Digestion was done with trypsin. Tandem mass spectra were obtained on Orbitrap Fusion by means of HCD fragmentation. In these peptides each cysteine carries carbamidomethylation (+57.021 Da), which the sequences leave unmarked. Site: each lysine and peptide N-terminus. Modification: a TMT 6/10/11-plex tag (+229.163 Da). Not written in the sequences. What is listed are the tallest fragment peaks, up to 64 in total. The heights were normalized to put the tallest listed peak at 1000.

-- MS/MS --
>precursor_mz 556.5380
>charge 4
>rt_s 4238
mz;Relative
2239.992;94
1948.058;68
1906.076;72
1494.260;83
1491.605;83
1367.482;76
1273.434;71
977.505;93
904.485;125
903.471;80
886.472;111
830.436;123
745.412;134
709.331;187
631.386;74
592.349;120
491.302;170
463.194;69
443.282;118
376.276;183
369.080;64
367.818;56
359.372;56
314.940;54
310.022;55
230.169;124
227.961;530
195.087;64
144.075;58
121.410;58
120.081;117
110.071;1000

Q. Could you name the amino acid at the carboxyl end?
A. K = lysine.

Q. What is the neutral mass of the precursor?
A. Take the m/z, subtract 1.00728, multiply what remains by 4, and you get 2222.123 Da.

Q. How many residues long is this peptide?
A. The peptide is 15 residues long.

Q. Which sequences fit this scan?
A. NVLCNFHGMDLTTDK (99%)

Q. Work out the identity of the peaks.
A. {"imm. H": 110.071, "imm. F": 120.081, "HG internal": 195.087, "tag ion": 230.169, "y1": 376.276, "b2": 443.282, "y2": 491.302, "y3": 592.349, "b10++": 709.331, "b5": 830.436, "y6-NH3": 904.485, "b6": 977.505}

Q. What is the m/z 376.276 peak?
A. The ion at m/z 376.276 is y1, corresponding to the last residue (K), charge 1+.

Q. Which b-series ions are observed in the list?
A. b2, b5, b6 and b10.

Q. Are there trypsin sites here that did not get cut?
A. There are none.

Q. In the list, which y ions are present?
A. y1, y2 and y3.